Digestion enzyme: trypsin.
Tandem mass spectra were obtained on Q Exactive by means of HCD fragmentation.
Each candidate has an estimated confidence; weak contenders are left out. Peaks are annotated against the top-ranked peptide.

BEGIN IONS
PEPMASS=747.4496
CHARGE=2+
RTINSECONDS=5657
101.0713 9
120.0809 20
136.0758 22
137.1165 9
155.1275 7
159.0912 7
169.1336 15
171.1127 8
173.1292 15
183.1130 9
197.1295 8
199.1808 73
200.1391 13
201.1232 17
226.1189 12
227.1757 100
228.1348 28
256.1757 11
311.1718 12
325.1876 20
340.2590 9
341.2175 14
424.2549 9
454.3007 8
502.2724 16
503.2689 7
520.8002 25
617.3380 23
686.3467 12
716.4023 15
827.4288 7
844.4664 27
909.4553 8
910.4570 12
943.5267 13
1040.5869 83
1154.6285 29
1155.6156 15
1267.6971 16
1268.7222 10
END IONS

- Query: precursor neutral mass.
  (m/z − 1.00728) × 2 = 1492.885 Da.

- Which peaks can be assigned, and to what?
  155.1275: y1 +K(+8.01), 256.1757: y2 +T, 617.3380: y5 +FDV, 716.4023: y6 +V, 844.4664: y7 +Q, 943.5267: y8 +V, 1040.5869: y9 +P, 520.8002: y9^2, 1154.6285: y10 +N, 1267.6971: y11 +L, 227.1757: b2 +IL, 340.2590: b3 +L, 454.3007: b4 +N, 137.1165: y1-H2O, 827.4288: y7-NH3, 199.1808: a2, 169.1336: PV-CO internal, 173.1292: VT-CO internal, 183.1130: VT-H2O internal, 197.1295: PV internal, 200.1391: LN-CO internal, 201.1232: VT internal, 228.1348: LN internal, 311.1718: NPV internal, 325.1876: LNP internal, 341.2175: LLN internal, 424.2549: LNPV internal, 686.3467: PVQVFD internal, 101.0713: imm. Q, 120.0809: imm. F

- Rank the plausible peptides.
  ILLNPVQVFDVTK(+8.01)
Certainty: very likely